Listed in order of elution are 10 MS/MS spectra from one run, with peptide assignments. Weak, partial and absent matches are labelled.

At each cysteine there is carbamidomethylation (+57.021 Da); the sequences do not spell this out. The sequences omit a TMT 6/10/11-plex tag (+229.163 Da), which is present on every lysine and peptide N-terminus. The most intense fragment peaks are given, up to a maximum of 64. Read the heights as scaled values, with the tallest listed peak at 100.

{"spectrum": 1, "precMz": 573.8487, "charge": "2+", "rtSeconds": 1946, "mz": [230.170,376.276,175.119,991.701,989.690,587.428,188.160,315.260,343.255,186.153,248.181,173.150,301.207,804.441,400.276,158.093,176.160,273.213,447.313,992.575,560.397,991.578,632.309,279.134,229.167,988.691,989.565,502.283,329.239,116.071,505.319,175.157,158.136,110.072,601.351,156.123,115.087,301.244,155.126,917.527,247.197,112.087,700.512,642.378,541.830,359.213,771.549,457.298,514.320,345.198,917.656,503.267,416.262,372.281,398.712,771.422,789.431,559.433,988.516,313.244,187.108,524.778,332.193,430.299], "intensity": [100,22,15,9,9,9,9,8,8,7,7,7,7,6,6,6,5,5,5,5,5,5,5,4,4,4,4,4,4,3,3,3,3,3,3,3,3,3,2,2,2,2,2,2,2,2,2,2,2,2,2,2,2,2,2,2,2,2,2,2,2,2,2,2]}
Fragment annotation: y1 at 376.28, y2 at 505.32, y6 at 804.44, b1 at 343.26, b2 at 400.28, b3 at 457.30, b5 at 642.38, b6 at 771.42, a1 at 315.26, a2 at 372.28, tag ion at 230.17
Interpretation: LGGNAEK
Probability: 45%
Also possible: something else 55%
Measured neutral mass: 1145.683 Da

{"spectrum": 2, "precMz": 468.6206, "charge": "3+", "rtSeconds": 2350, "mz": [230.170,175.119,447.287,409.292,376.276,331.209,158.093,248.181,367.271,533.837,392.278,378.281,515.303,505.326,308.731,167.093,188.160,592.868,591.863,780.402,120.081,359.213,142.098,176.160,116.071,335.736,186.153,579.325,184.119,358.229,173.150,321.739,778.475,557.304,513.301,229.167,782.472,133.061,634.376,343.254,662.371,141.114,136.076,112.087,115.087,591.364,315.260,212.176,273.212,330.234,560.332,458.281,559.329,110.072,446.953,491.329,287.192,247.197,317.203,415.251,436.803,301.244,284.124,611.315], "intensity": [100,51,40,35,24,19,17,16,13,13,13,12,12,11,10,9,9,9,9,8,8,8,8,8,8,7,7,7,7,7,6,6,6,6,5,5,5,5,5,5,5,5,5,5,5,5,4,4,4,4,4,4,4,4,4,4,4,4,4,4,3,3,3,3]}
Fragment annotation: y1 at 175.12, y3 at 331.21, y5 at 557.30, y1-NH3 at 158.09, y7-H2O++ at 505.33, precursor-CH4SO+++ at 447.29, R-NH3 immonium at 112.09, tag ion at 230.17
Interpretation: M(ox)KLPEGVR
Probability: 40%
Also possible: something else 60%
Measured neutral mass: 1402.840 Da

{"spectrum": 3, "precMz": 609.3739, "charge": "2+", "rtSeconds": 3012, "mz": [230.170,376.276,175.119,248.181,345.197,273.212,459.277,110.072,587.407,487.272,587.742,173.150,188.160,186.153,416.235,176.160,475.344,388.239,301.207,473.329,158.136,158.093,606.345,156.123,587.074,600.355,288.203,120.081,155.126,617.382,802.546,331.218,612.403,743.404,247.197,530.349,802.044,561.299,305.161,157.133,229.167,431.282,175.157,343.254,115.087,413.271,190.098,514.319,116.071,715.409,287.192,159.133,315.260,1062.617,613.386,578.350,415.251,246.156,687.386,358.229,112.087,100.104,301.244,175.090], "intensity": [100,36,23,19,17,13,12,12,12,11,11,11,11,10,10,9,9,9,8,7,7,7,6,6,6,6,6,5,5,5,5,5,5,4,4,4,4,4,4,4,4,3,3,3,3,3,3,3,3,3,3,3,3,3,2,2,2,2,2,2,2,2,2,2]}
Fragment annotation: y1 at 376.28, y2 at 475.34, y3 at 612.40, b1 at 331.22, b2 at 388.24, b3 at 459.28, b4 at 606.35, b5 at 743.40, a3 at 431.28, a4 at 578.35, a5 at 715.41, H immonium at 110.07, F immonium at 120.08, tag ion at 230.17
Interpretation: TGAFHVK
Probability: 90%
Also possible: nothing close
Calculated monoisotopic mass: 1216.7334 Da
Measured neutral mass: 1216.733 Da
Further peaks fit a co-eluting peptide: DAALSGPK (2+, m/z 608.87): b2 at 416.24, y2 at 473.33, b3 at 487.27, y3 at 530.35, b4 at 600.36, y4 at 617.38, b5 at 687.39

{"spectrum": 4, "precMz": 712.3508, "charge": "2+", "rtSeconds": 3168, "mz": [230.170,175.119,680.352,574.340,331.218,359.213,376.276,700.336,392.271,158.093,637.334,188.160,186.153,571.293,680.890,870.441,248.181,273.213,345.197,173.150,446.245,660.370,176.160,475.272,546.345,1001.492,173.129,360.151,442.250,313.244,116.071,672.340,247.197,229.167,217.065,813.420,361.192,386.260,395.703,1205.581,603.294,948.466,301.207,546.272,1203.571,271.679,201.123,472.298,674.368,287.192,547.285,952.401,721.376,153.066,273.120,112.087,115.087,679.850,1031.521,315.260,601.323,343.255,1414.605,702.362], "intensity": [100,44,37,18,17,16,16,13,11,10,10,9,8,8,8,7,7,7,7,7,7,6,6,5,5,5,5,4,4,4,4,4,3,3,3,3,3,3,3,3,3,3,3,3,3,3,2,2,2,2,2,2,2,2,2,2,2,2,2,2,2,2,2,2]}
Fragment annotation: y1 at 175.12, y5 at 547.29, y6 at 660.37, b1 at 359.21, y1-NH3 at 158.09, y2-NH3 at 273.12, y3-NH3 at 360.15, y9-CH4SO at 1001.49, b2-CH4SO at 442.25, b3-CH4SO at 571.29, b4-CH4SO at 700.34, b5-CH4SO at 813.42, b6-CH4SO at 870.44, a1 at 331.22, precursor-CH4SO++ at 680.35, R-NH3 immonium at 112.09, tag ion at 230.17
Interpretation: EM(ox)EEIGISDR
Probability: 70%
Also possible: something else 30%
Measured neutral mass: 1422.687 Da

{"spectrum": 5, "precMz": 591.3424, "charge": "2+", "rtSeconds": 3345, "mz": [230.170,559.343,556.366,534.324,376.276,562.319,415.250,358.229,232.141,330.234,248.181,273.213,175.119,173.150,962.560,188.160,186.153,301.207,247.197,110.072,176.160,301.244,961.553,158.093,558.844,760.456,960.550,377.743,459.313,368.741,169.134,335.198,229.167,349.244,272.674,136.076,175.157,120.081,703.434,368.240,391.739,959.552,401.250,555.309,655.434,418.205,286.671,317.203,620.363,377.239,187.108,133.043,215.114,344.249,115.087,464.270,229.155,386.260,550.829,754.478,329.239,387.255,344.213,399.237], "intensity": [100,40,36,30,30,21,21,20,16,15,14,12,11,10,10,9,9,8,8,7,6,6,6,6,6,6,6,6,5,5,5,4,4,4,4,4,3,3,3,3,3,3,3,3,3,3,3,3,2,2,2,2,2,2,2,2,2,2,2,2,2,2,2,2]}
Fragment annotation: none made
Interpretation: not identified
Measured neutral mass: 1180.670 Da

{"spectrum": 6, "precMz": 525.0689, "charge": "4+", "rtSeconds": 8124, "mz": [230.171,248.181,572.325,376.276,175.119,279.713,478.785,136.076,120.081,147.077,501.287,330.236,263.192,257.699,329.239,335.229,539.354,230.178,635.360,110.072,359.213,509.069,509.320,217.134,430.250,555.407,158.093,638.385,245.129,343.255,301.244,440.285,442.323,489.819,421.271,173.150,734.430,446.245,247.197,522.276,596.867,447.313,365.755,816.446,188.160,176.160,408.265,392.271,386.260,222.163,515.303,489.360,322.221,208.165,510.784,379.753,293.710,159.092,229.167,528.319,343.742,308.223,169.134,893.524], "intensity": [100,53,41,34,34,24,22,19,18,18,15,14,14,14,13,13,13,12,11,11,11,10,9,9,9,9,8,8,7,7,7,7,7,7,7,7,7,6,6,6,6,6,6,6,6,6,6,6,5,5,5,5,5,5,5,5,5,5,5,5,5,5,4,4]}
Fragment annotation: none made
Interpretation: no peptide assigned
Measured neutral mass: 2096.246 Da

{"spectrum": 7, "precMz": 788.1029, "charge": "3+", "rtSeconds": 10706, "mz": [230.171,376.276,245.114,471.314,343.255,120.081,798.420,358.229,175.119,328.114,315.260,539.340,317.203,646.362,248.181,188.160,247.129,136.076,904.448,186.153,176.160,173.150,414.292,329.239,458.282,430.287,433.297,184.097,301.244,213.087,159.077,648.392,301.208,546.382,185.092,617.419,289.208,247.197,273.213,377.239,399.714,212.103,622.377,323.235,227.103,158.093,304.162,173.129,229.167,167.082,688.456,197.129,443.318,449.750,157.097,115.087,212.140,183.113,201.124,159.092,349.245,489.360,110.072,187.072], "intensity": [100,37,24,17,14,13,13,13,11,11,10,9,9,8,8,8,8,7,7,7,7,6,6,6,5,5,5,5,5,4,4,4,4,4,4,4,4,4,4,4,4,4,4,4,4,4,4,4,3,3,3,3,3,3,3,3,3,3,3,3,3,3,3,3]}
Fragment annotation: y1 at 376.28, y3++ at 323.24, b1 at 317.20, b2 at 430.29, b4 at 646.36, b6 at 904.45, a1 at 289.21, tag ion at 230.17
Interpretation: SLTDEEINSLQEELRK
Probability: 55%
Also possible: something else 45%
Measured neutral mass: 2361.287 Da

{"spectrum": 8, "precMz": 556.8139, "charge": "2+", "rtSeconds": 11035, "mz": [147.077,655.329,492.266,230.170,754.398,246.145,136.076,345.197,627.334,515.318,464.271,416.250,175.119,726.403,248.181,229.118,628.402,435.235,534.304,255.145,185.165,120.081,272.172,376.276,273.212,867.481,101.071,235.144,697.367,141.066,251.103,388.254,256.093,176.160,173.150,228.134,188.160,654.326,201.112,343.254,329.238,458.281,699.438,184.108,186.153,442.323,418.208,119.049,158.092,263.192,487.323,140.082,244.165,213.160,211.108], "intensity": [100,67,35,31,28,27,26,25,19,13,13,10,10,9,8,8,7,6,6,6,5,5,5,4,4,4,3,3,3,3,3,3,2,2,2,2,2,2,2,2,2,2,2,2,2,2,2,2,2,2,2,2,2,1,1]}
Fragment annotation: none made
Interpretation: unknown
Measured neutral mass: 1111.613 Da

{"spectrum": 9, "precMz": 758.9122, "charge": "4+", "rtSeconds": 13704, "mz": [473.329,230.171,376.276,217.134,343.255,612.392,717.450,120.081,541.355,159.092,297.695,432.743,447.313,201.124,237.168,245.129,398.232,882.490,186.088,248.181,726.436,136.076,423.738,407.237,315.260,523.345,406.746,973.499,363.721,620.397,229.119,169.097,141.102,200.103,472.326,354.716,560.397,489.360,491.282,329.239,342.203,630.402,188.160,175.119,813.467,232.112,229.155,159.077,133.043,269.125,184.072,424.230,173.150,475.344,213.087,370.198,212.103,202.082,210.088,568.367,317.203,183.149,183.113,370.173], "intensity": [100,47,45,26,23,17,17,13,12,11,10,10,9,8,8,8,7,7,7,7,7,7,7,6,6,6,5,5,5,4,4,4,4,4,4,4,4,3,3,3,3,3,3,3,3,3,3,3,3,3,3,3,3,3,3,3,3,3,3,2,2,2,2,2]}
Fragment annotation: none made
Interpretation: unidentified
Measured neutral mass: 3031.620 Da

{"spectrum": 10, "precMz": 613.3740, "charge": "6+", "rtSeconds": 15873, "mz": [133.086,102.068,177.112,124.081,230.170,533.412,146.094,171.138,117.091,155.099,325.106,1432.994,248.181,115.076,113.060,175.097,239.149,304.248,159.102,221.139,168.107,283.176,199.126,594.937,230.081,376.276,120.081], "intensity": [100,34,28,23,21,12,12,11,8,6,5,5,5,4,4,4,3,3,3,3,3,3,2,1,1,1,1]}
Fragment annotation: none made
Interpretation: unassigned
Measured neutral mass: 3674.200 Da

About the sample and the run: The sample is from Emiliania huxleyi. Quantitative TMT proteomics of whole-cell Emiliania huxleyi proteome over a 24 hour light/dark cycle, and comparing calcifying C-cells with non-calcifying N-cells. The design samples time points across the diel cycle. Proteolysis was carried out with trypsin. Tandem mass spectra were obtained on Q Exactive HF by means of HCD fragmentation.